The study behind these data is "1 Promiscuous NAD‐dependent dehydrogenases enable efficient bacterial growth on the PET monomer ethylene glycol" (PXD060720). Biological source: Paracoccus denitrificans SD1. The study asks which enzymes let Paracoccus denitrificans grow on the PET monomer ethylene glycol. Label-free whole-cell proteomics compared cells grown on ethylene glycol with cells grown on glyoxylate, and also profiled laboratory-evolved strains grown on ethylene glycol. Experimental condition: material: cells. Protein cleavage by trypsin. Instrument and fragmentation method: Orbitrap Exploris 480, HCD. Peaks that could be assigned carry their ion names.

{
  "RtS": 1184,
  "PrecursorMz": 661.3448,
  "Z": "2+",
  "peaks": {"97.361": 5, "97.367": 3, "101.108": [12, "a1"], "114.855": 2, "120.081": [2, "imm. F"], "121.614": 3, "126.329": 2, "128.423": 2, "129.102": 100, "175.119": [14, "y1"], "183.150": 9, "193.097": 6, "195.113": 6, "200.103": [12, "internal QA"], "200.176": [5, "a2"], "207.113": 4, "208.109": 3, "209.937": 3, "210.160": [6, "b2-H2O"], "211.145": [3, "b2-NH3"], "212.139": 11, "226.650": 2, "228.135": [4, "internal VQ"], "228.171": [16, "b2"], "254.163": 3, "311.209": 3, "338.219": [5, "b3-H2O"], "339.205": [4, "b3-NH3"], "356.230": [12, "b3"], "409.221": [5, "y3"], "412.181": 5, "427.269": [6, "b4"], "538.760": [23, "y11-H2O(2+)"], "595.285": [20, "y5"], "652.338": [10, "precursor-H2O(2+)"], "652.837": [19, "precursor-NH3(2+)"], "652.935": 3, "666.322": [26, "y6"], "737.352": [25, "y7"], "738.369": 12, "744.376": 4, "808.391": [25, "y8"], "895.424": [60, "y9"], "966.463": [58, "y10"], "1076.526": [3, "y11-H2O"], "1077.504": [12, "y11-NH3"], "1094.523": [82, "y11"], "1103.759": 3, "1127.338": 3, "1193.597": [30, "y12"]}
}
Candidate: KVQASAAAGEFSR (0.99)
PTMs: none; Chemical formula: C56H92N18O19; Theoretical neutral mass: 1320.6786 Da; Error: -2.7 ppm; Matched intensity: 72%; Bonds covered: 10 of 12; Source protein: DNA polymerase III subunit gamma/tau (dnaX, A1B872); Protein positions: 383-395; Taxon: Paracoccus denitrificans